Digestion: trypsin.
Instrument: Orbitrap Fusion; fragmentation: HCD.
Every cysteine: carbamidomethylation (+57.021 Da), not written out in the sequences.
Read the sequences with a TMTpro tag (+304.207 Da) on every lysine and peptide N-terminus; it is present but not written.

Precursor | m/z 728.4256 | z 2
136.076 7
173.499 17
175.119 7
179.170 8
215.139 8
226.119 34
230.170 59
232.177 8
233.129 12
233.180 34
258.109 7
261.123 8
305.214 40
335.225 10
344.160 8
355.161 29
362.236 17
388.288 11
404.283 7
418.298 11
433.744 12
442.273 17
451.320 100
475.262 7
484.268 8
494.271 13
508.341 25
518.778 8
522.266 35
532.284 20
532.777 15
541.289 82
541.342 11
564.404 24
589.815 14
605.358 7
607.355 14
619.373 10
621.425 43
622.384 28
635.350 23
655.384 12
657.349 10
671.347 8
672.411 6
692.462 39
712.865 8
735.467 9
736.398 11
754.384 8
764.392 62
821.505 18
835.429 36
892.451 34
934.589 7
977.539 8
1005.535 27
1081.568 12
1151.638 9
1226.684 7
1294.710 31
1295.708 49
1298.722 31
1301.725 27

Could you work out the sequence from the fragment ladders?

The precursor at m/z 728.4256 with charge 2+ has a neutral mass of 1454.837 Da.

y ladder, starting at 19.018 for water plus a proton, read from the C-terminus:
y1 451.320: +432.302 = K(+304.21)
y2 564.404: +113.084 = L/I
y3 621.425: +57.021 = G
y4 692.462: +71.037 = A
y5 821.505: +129.043 = E
y6 934.589: +113.084 = L/I
Remaining mass between the last y ion and MH+: 521.25 = possibly C(+57.02) + G, after taking off the terminal +304.21 (order not shown)

b ions: N-terminus first, starting mass one proton (1.007):
b1 362.236: +361.229 = G with the terminal +304.21
b2 522.266: +160.030 = C(+57.02)
b3 635.350: +113.084 = L/I
b4 764.392: +129.042 = E
b5 835.429: +71.037 = A
b6 892.451: +57.022 = G
b7 1005.535: +113.084 = L/I
Difference between MH+ less water and the last b ion: 432.30 = K(+304.21)

For the matched peptide, GCLEAGIK, the calculated mass is 1454.841 Da. The steps do not tell L from I, so the letters chosen there are not shown by the ladders.

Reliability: very strong
Identified fragments:
  451.320 y1
  564.404 y2
  621.425 y3
  692.462 y4
  821.505 y5
  934.589 y6
  362.236 b1
  522.266 b2
  635.350 b3
  764.392 b4
  835.429 b5
  892.451 b6
  1005.535 b7
  494.271 a2
  607.355 a3
  736.398 a4
  977.539 a7
  258.109 int(EAG)
  305.214 intact tag